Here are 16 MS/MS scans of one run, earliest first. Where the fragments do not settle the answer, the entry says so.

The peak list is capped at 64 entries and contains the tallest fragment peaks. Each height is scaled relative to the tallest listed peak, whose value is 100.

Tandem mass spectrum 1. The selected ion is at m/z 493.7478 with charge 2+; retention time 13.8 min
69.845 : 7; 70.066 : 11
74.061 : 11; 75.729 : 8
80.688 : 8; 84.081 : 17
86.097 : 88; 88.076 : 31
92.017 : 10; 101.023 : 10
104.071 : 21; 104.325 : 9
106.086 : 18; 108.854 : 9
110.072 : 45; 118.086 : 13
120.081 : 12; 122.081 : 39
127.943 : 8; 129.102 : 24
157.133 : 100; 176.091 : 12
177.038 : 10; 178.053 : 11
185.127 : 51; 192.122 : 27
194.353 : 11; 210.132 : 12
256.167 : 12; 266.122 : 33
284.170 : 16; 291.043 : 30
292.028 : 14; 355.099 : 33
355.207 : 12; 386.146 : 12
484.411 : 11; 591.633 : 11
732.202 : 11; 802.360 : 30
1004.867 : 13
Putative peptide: ALASSSDAHK
Reliability: uncertain, 40%
Alternative assignments: other (uncertain, 60%)
Peaks accounted for:
157.133,a(2)
86.097,immonium L/I
185.127,b(2)
110.072,immonium H
802.360,y(8)
129.102,y(1)-H2O
84.081,immonium K-NH3
284.170,y(2)
355.207,y(3)
256.167,b(3)

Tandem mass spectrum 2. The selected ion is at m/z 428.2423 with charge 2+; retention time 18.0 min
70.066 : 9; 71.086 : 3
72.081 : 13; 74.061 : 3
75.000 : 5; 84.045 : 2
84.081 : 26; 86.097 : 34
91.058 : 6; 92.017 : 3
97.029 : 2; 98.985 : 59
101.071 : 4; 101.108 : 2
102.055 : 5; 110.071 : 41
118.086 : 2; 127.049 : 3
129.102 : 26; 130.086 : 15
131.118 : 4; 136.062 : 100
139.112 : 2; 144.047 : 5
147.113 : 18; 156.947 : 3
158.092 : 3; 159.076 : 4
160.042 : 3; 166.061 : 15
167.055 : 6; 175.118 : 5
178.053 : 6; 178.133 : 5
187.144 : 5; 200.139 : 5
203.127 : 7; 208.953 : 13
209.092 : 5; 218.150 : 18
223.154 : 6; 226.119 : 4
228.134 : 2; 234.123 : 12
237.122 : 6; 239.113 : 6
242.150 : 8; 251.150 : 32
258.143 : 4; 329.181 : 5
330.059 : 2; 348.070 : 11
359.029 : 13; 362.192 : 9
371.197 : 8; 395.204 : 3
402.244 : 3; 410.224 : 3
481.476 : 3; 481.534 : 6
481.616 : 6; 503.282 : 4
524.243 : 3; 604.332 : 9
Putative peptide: LHTGVEAK isolated at M+1
Reliability: secure, 99%
Peaks accounted for:
110.071,immonium H
86.097,immonium L/I
251.150,b(2)
129.102,y(1)-H2O
84.081,immonium K-NH3
218.150,y(2)
147.113,y(1)
130.086,y(1)-NH3
72.081,immonium V
362.192,y(7)-H2O^2+
604.332,y(6)
371.197,y(7)^2+
223.154,a(2)
102.055,immonium E
329.181,y(3)-H2O
200.139,y(2)-H2O
258.143,TGV internal
503.282,y(5)
74.061,immonium T
395.204,HTGV internal
84.045,immonium E-H2O
101.108,immonium K

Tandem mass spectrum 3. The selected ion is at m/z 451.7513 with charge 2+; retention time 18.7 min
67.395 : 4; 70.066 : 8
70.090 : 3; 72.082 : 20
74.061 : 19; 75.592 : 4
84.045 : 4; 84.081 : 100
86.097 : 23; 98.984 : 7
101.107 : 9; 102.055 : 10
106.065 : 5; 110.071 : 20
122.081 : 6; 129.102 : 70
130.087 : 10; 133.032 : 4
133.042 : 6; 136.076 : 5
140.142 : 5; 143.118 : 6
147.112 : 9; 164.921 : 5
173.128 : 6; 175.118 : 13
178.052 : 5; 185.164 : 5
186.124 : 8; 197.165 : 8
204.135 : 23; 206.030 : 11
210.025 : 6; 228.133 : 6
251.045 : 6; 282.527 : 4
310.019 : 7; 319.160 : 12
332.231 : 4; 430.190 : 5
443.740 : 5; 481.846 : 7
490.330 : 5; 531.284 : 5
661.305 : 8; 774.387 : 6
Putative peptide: KLNVEN[Deamidated]GK
Reliability: secure, 98%
Peaks accounted for:
84.081,immonium K-NH3
129.102,y(1)-H2O
204.135,y(2)
86.097,immonium L/I
72.082,immonium V
319.160,y(3)
130.087,y(1)-NH3
102.055,immonium E
147.112,y(1)
101.107,a(1)
661.305,y(6)
186.124,y(2)-H2O
774.387,y(7)
430.190,y(4)-H2O
84.045,immonium E-H2O

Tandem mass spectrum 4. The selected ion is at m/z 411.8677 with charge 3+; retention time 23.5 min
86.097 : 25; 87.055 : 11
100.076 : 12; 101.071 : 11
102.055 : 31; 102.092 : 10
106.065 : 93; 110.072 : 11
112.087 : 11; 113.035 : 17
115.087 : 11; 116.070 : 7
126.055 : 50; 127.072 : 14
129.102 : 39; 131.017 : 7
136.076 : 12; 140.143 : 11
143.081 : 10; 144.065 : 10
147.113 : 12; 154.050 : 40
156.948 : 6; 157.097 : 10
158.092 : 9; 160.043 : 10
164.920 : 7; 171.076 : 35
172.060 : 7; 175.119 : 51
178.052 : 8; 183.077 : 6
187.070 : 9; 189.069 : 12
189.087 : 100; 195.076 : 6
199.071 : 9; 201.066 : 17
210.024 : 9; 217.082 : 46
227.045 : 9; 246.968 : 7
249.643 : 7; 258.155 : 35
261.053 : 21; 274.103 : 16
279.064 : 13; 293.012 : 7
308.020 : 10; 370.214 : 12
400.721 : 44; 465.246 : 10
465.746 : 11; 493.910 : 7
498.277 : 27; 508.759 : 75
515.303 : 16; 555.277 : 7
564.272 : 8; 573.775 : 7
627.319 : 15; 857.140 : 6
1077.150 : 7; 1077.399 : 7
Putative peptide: SESEGVEPSRR isolated at M+1
Reliability: secure, 99%
Peaks accounted for:
189.087,a(2)
508.759,y(9)^2+
175.119,y(1)
217.082,b(2)
400.721,y(7)^2+
258.155,y(4)^2+
102.055,immonium E
498.277,y(4)-NH3
274.103,SEG internal
515.303,y(4)
627.319,y(5)-NH3
465.746,y(8)^2+ isotope
112.087,immonium R-NH3
465.246,y(8)^2+
158.092,y(1)-NH3
199.071,b(2)-H2O
564.272,y(10)-H2O^2+
249.643,y(4)-NH3^2+

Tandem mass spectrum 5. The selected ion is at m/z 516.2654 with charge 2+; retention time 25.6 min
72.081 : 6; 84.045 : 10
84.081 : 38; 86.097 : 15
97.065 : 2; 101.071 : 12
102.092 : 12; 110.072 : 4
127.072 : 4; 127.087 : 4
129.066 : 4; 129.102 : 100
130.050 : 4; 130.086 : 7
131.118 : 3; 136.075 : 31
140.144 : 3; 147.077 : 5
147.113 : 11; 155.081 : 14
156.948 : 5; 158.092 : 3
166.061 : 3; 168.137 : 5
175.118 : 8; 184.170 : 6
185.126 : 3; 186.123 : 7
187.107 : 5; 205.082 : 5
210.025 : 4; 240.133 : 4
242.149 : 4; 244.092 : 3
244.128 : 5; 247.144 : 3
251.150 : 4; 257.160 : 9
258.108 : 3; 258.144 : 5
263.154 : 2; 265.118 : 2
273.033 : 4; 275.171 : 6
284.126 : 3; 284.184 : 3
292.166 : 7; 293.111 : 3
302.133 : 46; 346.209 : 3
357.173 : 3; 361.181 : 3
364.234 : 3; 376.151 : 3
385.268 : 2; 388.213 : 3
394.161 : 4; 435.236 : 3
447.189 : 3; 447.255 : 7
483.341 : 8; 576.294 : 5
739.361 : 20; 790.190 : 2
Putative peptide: YKYETAQK isolated at M+1
Reliability: secure, 99%
Peaks accounted for:
129.102,y(1)-H2O
302.133,ETA internal
84.081,immonium K-NH3
136.075,immonium Y
739.361,y(6)
101.071,immonium Q
147.113,y(1)
84.045,immonium E-H2O
257.160,y(2)-H2O
130.086,y(1)-NH3
447.255,y(4)
292.166,b(2)
275.171,y(2)
258.144,y(2)-NH3
576.294,y(5)
394.161,YET internal
346.209,y(3)
376.151,YET-H2O internal
284.126,b(4)-NH3^2+
361.181,y(6)-H2O^2+

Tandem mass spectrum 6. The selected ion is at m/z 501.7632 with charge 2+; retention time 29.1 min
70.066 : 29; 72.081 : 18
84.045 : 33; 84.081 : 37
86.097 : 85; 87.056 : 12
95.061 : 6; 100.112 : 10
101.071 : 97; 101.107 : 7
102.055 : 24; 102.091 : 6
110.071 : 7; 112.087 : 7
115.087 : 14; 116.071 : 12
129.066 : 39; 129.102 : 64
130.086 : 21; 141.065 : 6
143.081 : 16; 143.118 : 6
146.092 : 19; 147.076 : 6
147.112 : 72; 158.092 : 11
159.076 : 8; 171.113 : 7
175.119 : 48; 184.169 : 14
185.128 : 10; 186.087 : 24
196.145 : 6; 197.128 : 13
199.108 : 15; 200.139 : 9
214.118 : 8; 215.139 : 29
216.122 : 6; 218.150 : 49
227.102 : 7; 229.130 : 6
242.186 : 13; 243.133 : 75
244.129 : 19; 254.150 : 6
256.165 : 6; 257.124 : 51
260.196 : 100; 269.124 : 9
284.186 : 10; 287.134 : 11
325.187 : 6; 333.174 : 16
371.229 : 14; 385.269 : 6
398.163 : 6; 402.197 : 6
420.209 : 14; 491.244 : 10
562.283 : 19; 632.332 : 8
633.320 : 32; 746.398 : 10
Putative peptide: AGQIAAASN[Deamidated]AK
Reliability: secure, 99%
Peaks accounted for:
101.071,a(2)
86.097,immonium L/I
147.112,y(1)
129.102,y(1)-H2O
257.124,b(3)
218.150,y(2)
129.066,b(2)
84.081,immonium K-NH3
84.045,immonium Q-NH3
633.320,y(7)
130.086,y(1)-NH3
562.283,y(6)
333.174,y(3)
420.209,y(4)
491.244,y(5)
746.398,y(8)
200.139,y(2)-H2O
214.118,AAA internal
101.107,immonium K
229.130,a(3)
256.165,IAA internal
402.197,y(4)-H2O

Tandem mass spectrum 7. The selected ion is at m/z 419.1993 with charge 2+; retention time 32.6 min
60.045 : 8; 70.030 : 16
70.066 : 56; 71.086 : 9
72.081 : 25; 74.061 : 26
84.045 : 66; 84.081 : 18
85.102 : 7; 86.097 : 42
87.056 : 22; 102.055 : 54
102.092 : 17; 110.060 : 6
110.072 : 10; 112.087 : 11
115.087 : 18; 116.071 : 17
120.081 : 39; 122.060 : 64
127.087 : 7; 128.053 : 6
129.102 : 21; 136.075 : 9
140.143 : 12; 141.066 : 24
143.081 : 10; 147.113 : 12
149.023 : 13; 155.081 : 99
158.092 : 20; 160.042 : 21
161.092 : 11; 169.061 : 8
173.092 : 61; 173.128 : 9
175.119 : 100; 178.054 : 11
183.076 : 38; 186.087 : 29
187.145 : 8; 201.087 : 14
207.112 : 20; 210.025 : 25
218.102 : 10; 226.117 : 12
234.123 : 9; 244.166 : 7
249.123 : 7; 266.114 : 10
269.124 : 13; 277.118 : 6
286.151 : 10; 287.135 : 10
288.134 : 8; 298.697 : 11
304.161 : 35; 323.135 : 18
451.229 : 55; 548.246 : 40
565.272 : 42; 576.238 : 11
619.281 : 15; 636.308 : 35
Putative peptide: EAANFER isolated at M+1
Reliability: secure, 99%
Peaks accounted for:
175.119,y(1)
84.045,immonium E-H2O
173.092,a(2)
451.229,y(3)
102.055,a(1)
565.272,y(4)
548.246,y(4)-NH3
120.081,immonium F
183.076,b(2)-H2O
636.308,y(5)
304.161,y(2)
87.056,immonium N
158.092,y(1)-NH3
619.281,y(5)-NH3
201.087,b(2)
112.087,immonium R-NH3
287.135,y(2)-NH3
286.151,y(2)-H2O

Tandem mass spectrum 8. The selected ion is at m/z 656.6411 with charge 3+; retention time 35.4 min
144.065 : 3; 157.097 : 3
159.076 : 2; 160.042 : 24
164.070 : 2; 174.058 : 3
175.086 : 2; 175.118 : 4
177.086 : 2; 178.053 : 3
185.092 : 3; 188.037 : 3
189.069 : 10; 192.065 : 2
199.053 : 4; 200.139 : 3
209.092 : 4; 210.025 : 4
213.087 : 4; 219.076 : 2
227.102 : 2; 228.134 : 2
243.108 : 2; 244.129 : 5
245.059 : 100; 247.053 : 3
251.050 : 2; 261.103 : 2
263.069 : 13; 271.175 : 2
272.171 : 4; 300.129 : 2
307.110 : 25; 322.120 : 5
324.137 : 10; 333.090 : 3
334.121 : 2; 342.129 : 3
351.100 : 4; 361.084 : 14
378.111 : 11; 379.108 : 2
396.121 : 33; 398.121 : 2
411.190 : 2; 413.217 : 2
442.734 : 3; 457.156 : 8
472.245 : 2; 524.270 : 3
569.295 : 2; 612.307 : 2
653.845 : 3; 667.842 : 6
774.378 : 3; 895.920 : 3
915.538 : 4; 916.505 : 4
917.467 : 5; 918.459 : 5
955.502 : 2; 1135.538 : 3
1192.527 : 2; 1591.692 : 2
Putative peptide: AKAAEQAERPGGPAPDEDAS isolated at M+1
Reliability: favoured, 75%
Alternative assignments: other (outside chance, 25%)
Peaks accounted for:
667.842,b(14)^2+
895.920,b(18)^2+
200.139,b(2)
159.076,y(2)-H2O
955.502,b(9)
271.175,b(3)
177.086,y(2)

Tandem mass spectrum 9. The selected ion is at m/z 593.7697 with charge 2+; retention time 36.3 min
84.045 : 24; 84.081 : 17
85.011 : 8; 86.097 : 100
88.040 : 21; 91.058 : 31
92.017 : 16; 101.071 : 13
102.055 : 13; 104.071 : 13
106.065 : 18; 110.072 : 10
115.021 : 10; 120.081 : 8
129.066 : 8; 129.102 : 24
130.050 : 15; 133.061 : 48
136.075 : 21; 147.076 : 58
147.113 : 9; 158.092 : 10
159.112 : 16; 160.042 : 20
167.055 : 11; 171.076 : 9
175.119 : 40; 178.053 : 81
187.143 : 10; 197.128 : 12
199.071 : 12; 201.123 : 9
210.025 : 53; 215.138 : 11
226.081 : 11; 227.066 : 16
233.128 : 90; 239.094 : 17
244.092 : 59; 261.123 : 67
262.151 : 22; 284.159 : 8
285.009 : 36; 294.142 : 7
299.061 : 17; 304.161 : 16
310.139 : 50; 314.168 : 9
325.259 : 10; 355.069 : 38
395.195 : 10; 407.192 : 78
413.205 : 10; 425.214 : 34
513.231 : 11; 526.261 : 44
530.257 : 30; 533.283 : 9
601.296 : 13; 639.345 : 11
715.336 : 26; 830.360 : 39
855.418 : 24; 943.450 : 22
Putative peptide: DQIDNAPEER
Reliability: secure, 99%
Peaks accounted for:
86.097,immonium L/I
244.092,b(2)
175.119,y(1)
830.360,y(7)
530.257,y(4)
715.336,y(6)
84.045,immonium E-H2O
943.450,y(8)
88.040,a(1)
304.161,y(2)
227.066,b(2)-NH3
102.055,immonium E
101.071,immonium Q
601.296,y(5)
513.231,y(4)-NH3
226.081,b(2)-H2O
158.092,y(1)-NH3

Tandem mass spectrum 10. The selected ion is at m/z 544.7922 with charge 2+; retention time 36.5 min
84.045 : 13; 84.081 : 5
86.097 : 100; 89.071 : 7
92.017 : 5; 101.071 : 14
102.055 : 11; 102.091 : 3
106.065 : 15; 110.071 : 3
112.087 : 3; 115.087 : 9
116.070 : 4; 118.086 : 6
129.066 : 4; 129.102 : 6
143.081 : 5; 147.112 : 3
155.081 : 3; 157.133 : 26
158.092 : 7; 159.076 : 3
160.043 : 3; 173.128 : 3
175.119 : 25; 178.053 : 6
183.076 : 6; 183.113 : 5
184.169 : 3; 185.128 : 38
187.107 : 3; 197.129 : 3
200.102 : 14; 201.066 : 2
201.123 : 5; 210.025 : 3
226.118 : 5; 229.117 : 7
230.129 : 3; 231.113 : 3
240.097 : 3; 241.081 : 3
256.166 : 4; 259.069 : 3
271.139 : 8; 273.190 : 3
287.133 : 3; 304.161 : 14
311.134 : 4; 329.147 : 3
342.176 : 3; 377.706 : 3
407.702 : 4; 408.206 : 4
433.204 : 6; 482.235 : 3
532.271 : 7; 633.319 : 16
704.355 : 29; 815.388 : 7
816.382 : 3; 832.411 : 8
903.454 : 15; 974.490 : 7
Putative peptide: IAAQATVEER isolated at M+1
Reliability: secure, 99%
Peaks accounted for:
86.097,immonium L/I
185.128,b(2)
704.355,y(6)
157.133,a(2)
175.119,y(1)
633.319,y(5)
903.454,y(8)
200.102,AQ internal
101.071,immonium Q
304.161,y(2)
84.045,immonium E-H2O
102.055,immonium E
115.087,AA-CO internal
271.139,AAQ internal
832.411,y(7)
532.271,y(4)
229.117,VE internal
974.490,y(9)
815.388,y(7)-NH3
158.092,y(1)-NH3
433.204,y(3)
183.113,TV-H2O internal
143.081,AA internal
201.123,TV internal
256.166,b(3)
408.206,y(7)-H2O^2+ isotope
407.702,y(7)-H2O^2+
173.128,TV-CO internal
112.087,immonium R-NH3
287.133,y(2)-NH3
342.176,AAQA internal

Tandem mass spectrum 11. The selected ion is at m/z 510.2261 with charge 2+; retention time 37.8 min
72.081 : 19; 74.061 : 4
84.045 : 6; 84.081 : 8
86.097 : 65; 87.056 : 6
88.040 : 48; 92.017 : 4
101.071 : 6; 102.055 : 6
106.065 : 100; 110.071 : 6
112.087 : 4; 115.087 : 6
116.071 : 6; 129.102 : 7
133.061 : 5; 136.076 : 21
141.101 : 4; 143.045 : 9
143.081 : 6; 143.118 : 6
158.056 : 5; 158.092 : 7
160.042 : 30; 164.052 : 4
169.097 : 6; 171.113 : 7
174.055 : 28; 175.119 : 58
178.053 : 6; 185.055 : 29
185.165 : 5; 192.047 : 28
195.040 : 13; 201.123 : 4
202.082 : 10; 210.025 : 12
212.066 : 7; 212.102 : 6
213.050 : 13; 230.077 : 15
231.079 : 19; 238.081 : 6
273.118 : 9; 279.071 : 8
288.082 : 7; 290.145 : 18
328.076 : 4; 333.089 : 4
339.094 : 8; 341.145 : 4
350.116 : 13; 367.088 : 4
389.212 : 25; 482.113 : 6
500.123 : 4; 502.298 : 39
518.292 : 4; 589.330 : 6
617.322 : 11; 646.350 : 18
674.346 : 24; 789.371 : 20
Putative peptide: DNDGDLVDR isolated at M+1
Reliability: secure, 99%
Peaks accounted for:
86.097,immonium L/I
175.119,y(1)
88.040,a(1)
502.298,y(4)
389.212,y(3)
674.346,y(6)
789.371,y(7)
72.081,immonium V
290.145,y(2)
230.077,b(2)
213.050,b(2)-NH3
617.322,y(5)
202.082,a(2)
273.118,y(2)-NH3
288.082,DGD internal
158.092,y(1)-NH3
212.066,b(2)-H2O
87.056,immonium N
112.087,immonium R-NH3
328.076,b(3)-NH3
500.123,b(5)-NH3

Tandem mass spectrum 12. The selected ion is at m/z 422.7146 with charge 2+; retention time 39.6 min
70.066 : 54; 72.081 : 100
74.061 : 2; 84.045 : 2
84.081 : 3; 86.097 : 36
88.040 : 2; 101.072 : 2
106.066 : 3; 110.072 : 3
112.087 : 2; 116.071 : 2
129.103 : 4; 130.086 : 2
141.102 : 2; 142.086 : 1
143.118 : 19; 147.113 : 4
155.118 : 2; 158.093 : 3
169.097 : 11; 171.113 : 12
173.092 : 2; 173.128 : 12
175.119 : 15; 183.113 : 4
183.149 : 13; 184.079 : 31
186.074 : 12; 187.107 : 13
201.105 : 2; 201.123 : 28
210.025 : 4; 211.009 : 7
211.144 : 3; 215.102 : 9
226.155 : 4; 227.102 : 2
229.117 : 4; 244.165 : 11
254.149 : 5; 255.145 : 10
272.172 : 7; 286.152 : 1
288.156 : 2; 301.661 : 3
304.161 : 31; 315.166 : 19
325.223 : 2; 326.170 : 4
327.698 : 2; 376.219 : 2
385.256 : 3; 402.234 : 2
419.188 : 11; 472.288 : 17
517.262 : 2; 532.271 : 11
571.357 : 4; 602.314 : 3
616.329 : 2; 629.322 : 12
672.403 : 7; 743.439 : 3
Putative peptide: VDPLDER isolated at M+1
Reliability: secure, 98%
Peaks accounted for:
72.081,immonium V
70.066,immonium P
86.097,immonium L/I
304.161,y(2)
201.123,LD-CO internal
315.166,y(5)^2+
175.119,y(1)
187.107,a(2)
183.149,PL-CO internal
629.322,y(5)
532.271,y(4)
419.188,y(3)
215.102,b(2)
229.117,LD internal
326.170,DPL internal
211.144,PL internal
158.093,y(1)-NH3
84.045,immonium E-H2O
112.087,immonium R-NH3
88.040,immonium D
286.152,y(2)-H2O

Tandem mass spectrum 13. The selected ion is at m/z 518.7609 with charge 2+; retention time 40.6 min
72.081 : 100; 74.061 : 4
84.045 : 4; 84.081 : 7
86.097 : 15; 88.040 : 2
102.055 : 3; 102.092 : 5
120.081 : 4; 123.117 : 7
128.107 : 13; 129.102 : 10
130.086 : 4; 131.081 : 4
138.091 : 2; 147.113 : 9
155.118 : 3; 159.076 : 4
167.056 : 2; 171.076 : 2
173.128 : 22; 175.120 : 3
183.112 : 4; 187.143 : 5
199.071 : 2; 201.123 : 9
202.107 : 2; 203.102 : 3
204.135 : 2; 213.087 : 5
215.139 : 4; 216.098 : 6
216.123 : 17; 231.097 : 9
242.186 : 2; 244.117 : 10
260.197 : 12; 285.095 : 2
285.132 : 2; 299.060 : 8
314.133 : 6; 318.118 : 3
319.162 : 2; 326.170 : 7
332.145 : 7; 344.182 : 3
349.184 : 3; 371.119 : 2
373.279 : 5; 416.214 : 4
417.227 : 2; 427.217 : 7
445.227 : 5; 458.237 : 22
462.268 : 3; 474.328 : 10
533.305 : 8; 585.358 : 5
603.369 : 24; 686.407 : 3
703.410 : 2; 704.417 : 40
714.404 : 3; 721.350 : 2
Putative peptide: ESDGLALSSR isolated at M+2
Reliability: favoured, 80%
Alternative assignments: other (outside chance, 20%)
Peaks accounted for:
704.417,y(7) isotope
86.097,immonium L/I
533.305,y(5)
84.045,immonium E-H2O
102.055,a(1)
462.268,y(4)
175.120,y(1)
349.184,y(3)
88.040,immonium D
371.119,b(4)-H2O
199.071,b(2)-H2O
703.410,y(7)

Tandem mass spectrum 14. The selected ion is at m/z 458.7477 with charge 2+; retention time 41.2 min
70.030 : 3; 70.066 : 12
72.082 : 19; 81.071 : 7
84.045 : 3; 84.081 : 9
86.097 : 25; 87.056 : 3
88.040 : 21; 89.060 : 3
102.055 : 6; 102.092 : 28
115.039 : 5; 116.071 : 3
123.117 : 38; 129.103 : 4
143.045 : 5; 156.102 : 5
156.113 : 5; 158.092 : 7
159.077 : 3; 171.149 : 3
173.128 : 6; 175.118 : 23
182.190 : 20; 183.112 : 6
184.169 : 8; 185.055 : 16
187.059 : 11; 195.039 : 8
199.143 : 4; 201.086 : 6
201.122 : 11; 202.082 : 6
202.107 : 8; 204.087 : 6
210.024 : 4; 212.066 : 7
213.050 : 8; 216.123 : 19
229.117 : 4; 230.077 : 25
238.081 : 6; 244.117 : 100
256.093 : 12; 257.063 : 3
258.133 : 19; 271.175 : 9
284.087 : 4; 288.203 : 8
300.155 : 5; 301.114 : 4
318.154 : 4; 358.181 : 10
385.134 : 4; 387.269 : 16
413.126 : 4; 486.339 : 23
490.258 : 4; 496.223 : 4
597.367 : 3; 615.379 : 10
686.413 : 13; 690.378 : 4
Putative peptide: DNAEVVLR isolated at M+1
Reliability: secure, 99%
Peaks accounted for:
230.077,b(2)
86.097,immonium L/I
175.118,y(1)
486.339,y(4)
88.040,a(1)
72.082,immonium V
387.269,y(3)
686.413,y(6)
615.379,y(5)
271.175,y(2)-NH3
213.050,b(2)-NH3
288.203,y(2)
212.066,b(2)-H2O
158.092,y(1)-NH3
202.082,a(2)
102.055,immonium E
300.155,AEV internal
301.114,b(3)
413.126,b(4)-NH3
284.087,b(3)-NH3
87.056,immonium N
597.367,y(5)-H2O
84.045,immonium E-H2O

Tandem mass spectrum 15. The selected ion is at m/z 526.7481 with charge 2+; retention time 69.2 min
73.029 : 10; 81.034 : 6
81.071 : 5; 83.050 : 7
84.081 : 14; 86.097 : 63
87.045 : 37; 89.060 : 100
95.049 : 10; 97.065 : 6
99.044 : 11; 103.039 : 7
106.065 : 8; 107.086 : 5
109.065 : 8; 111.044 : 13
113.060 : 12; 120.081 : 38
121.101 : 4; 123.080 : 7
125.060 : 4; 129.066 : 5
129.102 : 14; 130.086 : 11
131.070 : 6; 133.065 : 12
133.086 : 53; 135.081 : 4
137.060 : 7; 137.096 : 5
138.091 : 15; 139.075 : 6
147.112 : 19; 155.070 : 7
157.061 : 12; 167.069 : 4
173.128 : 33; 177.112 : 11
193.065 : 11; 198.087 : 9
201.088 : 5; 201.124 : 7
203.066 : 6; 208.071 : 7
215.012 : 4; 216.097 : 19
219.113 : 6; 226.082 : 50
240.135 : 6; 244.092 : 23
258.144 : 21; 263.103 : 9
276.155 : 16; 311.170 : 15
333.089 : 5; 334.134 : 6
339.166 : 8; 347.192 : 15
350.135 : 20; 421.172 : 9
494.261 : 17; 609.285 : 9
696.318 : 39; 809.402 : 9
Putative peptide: [Formyl]-GASLSDFAEK
Reliability: probable, 85%
Alternative assignments: other (outside chance, 15%)
Peaks accounted for:
86.097,immonium L/I
226.082,b(3)-H2O
696.318,y(6)
120.081,immonium F
244.092,b(3)
258.144,y(2)-H2O
350.135,SDF internal
147.112,y(1)
216.097,a(3)
494.261,y(4)
276.155,y(2)
347.192,y(3)
129.102,y(1)-H2O
84.081,immonium K-NH3
157.061,b(2)
130.086,y(1)-NH3
809.402,y(7)
421.172,SDFA internal
609.285,y(5)
339.166,b(4)-H2O
129.066,a(2)

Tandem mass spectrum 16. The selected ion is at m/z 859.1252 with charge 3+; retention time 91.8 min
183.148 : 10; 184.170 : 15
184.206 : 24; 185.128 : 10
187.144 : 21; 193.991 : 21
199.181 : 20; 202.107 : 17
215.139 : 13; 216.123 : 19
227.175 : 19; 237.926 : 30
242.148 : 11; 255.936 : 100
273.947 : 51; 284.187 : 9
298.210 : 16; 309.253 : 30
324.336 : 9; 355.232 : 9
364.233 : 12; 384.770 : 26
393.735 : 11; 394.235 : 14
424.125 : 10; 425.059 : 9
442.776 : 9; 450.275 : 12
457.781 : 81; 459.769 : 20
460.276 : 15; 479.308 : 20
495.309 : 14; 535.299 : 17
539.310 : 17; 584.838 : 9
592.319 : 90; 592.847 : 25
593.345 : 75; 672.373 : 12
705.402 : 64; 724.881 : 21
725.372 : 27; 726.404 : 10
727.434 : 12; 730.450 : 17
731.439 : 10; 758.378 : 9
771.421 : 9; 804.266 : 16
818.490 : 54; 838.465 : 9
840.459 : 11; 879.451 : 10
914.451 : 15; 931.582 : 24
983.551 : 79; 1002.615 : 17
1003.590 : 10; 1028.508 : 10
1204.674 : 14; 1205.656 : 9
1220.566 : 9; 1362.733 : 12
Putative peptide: GVGGVTETNVNLASASDAIIIGFNVR isolated at M+1
Reliability: probable, 90%
Peaks accounted for:
592.319,y(5)
457.781,y(8)-NH3^2+
705.402,y(6)
818.490,y(7)
931.582,y(8)
1002.615,y(9)
535.299,y(4)
914.451,b(10)
1204.674,y(11)
1362.733,y(13)
1028.508,b(11)

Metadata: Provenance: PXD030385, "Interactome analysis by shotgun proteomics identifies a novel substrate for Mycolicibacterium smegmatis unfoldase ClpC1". The sample under study is from Mycolicibacterium smegmatis MC2 155. Conditions of this sample: strain: MC2155; treatment: anti-FLAG co-immunoprecipitation. Enzyme: trypsin. The experiment used Q Exactive as its mass spectrometer.